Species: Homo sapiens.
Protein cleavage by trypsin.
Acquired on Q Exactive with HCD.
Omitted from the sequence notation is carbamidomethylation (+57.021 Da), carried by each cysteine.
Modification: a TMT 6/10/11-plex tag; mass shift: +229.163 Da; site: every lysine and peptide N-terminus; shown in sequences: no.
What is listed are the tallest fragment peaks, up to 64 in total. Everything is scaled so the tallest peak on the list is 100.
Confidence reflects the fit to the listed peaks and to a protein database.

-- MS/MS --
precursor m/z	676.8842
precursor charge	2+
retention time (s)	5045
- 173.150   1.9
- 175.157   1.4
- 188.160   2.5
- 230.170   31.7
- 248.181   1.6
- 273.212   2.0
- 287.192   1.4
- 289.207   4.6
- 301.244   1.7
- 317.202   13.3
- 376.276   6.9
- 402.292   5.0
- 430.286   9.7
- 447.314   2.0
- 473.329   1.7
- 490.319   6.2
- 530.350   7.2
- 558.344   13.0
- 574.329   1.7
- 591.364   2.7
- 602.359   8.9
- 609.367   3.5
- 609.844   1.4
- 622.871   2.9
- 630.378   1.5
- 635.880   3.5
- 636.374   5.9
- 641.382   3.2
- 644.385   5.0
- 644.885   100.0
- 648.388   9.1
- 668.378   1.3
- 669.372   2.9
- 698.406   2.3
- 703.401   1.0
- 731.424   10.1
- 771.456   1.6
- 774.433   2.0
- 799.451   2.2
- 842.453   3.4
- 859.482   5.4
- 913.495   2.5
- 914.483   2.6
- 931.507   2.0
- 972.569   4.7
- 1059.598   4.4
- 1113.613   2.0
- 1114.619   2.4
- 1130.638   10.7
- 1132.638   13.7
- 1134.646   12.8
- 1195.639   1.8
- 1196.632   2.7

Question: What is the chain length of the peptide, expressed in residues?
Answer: It has 8 residues.

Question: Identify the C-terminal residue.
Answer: Lysine [K].

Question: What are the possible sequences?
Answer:
1) SLQM(ox)GTNK, confident, 99%

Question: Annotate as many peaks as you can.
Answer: 376.276 = y1, 490.319 = y2, 591.364 = y3, 648.388 = y4, 317.202 = b1, 430.286 = b2, 558.344 = b3, 630.378 = y4-18, 731.424 = y5-64, 859.482 = y6-64, 972.569 = y7-64, 641.382 = b4-64, 698.406 = b5-64, 799.451 = b6-64, 913.495 = b7-64, 289.207 = a1, 402.292 = a2, 530.350 = a3, 644.885 = prec-64^2, 230.170 = whole tag

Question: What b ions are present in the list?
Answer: b1, b2 and b3.